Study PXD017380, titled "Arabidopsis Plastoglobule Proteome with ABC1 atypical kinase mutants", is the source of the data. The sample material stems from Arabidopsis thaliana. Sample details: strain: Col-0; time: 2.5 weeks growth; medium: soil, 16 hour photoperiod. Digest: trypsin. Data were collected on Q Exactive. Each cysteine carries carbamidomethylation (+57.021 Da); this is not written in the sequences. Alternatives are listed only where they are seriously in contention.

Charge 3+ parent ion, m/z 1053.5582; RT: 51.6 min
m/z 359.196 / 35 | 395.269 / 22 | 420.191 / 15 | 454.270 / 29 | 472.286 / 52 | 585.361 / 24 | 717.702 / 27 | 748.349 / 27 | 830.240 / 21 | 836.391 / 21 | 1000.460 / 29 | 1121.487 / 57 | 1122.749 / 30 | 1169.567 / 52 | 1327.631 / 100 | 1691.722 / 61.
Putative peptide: ITSVAIPIALAASSLYM(+15.99)IGTGIYNM(+15.99)SNGIGK (tentative, 60%); none of these (tentative, 40%)
Neutral mass: 3157.653 Da
Peak identities: 395.269 (int. AIPI), 454.270 (b5-H2O), 472.286 (b5), 585.361 (b6), 836.391 (y8), 1169.567 (y11), 1327.631 (y13)